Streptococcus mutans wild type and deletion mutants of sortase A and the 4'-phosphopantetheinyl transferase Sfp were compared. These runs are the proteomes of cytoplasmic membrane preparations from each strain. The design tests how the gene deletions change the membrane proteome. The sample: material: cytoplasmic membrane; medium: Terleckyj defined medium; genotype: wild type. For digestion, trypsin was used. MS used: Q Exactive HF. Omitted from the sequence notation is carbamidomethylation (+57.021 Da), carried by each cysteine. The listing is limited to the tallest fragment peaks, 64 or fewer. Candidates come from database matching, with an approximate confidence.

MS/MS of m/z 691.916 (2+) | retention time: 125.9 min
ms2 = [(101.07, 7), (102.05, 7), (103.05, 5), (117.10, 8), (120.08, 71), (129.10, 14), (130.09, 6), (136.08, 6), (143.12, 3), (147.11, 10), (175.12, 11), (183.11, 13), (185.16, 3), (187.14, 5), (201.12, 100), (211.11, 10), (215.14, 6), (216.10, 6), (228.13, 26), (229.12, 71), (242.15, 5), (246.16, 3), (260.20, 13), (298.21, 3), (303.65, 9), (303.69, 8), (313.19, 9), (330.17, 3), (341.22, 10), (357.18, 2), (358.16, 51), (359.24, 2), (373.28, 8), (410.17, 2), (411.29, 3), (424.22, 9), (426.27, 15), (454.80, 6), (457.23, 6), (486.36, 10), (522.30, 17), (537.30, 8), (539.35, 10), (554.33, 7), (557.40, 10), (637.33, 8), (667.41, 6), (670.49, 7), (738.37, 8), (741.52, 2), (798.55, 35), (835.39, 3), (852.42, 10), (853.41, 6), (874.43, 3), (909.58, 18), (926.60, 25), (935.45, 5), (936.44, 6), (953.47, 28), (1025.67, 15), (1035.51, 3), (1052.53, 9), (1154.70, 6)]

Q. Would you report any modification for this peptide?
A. Nope.

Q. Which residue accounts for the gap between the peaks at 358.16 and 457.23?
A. The interval measures 99.07 and matches valine (V), residue mass 99.07.

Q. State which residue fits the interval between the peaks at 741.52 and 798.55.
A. Difference 57.03, in line with glycine (G) (residue mass 57.02).

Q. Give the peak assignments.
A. 147.11 [y1 +K] | 260.20 [y2 +L] | 373.28 [y3 +I] | 486.36 [y4 +L] | 557.40 [y5 +A] | 670.49 [y6 +L] | 741.52 [y7 +A] | 798.55 [y8 +G] | 926.60 [y9 +Q] | 1025.67 [y10 +V] | 1154.70 [y11 +E] | 229.12 [b2 +DL] | 358.16 [b3 +E] | 457.23 [b4 +V] | 129.10 [y1-18] | 130.09 [y1-17] | 909.58 [y9-17] | 211.11 [b2-18] | 201.12 [a2] | 330.17 [a3] | 242.15 [int GAL] | 298.21 [int LAL] | 313.19 [int GALA] | 357.18 [int EVQ] | 411.29 [int LALI] | 101.07 [immonium Q] | 102.05 [immonium E]

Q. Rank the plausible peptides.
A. DLEVQGALALILK
Confidence in the match: 99%
Close rivals: none found
Probable second peptide in the scan: VQLVGDDFFVTNTDYLAR/3 at m/z 691.68, with 175.12 [y1] | 228.13 [b2] | 246.16 [y2] | 341.22 [b3] | 359.24 [y3] | 522.30 [y4] | 637.33 [y5] | 738.37 [y6] | 852.42 [y7] | 874.43 [b8] | 953.47 [y8] | 1052.53 [y9]